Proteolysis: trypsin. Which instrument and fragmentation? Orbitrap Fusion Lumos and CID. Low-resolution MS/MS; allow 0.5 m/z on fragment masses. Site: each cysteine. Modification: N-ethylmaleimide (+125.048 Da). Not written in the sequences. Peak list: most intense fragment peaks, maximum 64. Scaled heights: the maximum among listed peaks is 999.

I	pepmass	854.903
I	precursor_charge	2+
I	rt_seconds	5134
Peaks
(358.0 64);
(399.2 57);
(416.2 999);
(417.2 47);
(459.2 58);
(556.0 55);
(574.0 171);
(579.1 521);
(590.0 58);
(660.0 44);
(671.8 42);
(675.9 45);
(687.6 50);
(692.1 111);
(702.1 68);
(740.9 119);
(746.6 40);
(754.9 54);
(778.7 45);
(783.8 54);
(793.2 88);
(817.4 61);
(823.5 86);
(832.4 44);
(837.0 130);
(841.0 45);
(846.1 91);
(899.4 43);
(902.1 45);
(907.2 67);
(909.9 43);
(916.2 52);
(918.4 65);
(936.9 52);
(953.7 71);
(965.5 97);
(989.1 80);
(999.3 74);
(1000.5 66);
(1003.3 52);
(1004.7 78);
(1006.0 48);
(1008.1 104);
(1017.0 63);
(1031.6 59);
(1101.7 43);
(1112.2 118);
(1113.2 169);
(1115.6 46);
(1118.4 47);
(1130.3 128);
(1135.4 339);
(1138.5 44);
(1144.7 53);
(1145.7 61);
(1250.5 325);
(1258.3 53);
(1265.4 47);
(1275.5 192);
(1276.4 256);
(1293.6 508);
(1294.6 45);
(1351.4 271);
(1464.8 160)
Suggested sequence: PFLTDCNTLYPGSR, near certain
Mods: only the fixed ones | Chemical formula: C76H113N19O24S | Calculated mass: 1707.7927 Da | Explained intensity: 68% | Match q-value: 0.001 | Measured neutral mass: 1707.791 Da | Order not shown by the fragments: P1-F2, P11-R14
Ions assigned: 358.0 b3, 399.2 y4-NH3, 416.2 y4, 417.2 y4 isotope, 459.2 b4, 556.0 b5-H2O, 574.0 b5, 579.1 y5, 692.1 y6, 793.2 y7, 907.2 y8, 916.2 b7, 999.3 b8-H2O, 1112.2 b9-H2O, 1113.2 b9-NH3, 1118.4 y9-NH3, 1130.3 b9, 1135.4 y9, 1250.5 y10, 1265.4 a10, 1275.5 b10-H2O, 1276.4 b10-NH3, 1293.6 b10, 1294.6 b10 isotope, 1351.4 y11, 1464.8 y12